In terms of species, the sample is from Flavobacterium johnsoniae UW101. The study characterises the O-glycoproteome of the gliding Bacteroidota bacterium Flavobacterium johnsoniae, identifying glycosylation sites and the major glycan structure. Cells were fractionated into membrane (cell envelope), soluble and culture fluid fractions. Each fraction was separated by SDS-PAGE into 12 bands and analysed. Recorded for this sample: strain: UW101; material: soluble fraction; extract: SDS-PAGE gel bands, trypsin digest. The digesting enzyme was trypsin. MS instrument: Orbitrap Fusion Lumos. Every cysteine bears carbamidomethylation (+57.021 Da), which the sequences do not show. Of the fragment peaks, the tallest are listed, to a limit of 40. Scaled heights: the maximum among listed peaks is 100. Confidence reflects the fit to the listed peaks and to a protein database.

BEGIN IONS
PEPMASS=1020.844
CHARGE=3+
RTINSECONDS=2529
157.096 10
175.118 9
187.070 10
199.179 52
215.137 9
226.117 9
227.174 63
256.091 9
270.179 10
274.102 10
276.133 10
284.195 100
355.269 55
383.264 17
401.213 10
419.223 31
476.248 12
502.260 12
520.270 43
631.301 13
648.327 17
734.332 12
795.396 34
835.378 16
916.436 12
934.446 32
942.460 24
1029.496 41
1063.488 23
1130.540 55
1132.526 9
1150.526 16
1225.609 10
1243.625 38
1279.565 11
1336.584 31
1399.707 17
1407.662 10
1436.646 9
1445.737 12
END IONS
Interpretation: LLGVPSYKEETVESEGVLTSFFQTGTNK (0.90)
Modified residues: none
Intensity explained: 80%
Cleavages seen: 13 of 27
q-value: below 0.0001
Species: Flavobacterium johnsoniae
Precursor neutral mass: 3059.510 Da
Annotation: 419.223 y4; 520.270 y5; 648.327 y6; 795.396 y7; 942.460 y8; 1029.496 y9; 1130.540 y10; 1243.625 y11; 1399.707 y13; 227.174 b2; 284.195 b3; 383.264 b4; 1445.737 b13; 401.213 y4-H2O; 502.260 y5-H2O; 631.301 y6-NH3; 1225.609 y11-H2O; 199.179 a2; 355.269 a4; 157.096 internal GV; 187.070 internal EG; 215.137 internal LT; 256.091 internal SEG-H2O; 270.179 internal LGV; 274.102 internal SEG; 276.133 internal FQ; 476.248 internal PSYK; 734.332 internal PSYKEE